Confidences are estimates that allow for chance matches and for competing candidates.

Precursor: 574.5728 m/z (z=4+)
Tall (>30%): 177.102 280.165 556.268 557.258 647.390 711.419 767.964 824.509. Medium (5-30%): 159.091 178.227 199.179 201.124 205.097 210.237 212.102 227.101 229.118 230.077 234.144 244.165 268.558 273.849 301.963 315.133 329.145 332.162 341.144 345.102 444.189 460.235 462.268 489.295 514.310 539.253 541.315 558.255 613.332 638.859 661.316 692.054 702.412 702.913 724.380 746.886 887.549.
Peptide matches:
* GFNDDVLLQIVH(cam)FLLNRPK | 90%
PTMs: carbamidomethylation on H12
Chemical formula: C106H167N29O28
Precursor mass error: +3.7 ppm
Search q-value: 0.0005
Protein match: Large ribosomal subunit protein mL65 (MRPS30, Q9NP92)
Location: 412-430
Organism: Homo sapiens
Measured neutral mass: 2294.262 Da
Annotated peaks:
177.10 → a2
205.10 → b2
244.17 → y2
345.10 → internal-NDD
514.31 → y4
541.32 → y8^2
647.39 → y10^2
702.91 → y11-17^2
711.42 → y11^2
767.96 → y12^2
824.51 → y13^2
887.55 → y7

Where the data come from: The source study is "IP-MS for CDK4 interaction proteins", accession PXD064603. Organism(s): Homo sapiens. The sample: strain: HEK-293T; material: cells; genotype: Flag empty vector; treatment: anti-Flag immunoprecipitation; time: 48 h after transfection; extract: Flag M2-agarose pull-down, SDS-PAGE. Digestion protease: trypsin. Recorded with HCD fragmentation (instrument: Orbitrap Fusion Lumos).